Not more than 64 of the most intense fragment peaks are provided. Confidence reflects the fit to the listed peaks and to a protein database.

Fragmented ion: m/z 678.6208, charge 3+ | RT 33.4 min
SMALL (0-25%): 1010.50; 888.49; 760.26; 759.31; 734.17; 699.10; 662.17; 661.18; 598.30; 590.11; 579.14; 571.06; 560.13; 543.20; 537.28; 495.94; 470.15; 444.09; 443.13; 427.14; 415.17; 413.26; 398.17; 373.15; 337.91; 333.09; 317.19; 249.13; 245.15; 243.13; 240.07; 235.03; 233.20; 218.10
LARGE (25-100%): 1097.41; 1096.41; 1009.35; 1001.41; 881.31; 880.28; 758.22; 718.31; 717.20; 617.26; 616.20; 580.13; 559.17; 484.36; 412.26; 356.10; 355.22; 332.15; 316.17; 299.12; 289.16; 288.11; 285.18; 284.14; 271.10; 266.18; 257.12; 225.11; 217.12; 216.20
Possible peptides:
#1 WEGAC(cam)GNYSEYTGFGAHK - very high, 99%
Modifications: carbamidomethylation on C5 | Molecular formula: C90H120N24O29S | Explained intensity: 40% | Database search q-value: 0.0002 | Protein: Plipastatin synthase subunit E (ppsE, O31827) | Location: 1230-1247 | Protein's organism: Bacillus subtilis | Stretches of unproven order: W1-E2, C5-G6, N7-Y8, H17-K18
Ions assigned: {"284.14": "y2", "355.22": "y3", "412.26": "y4", "559.17": "y5", "616.20": "y6", "717.20": "y7", "880.28": "y8", "1009.35": "y9", "1096.41": "y10", "316.17": "b2", "373.15": "b3", "444.09": "b4", "661.18": "b6", "598.30": "y6-H2O", "288.11": "a2", "617.26": "y6 M+1", "718.31": "y7 M+1", "1010.50": "y9 M+1"}

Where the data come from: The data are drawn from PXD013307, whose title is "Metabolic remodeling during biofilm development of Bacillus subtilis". Sample source (organism): Bacillus subtilis subsp. subtilis NCIB 3610 = ATCC 6051 = DSM 10. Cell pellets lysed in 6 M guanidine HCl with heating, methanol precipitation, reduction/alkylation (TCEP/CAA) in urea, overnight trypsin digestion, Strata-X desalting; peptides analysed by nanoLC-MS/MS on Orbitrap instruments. Proteins were subjected to digestion with trypsin. Which fragmentation method? HCD. Low-resolution MS/MS; allow 0.5 m/z on fragment masses.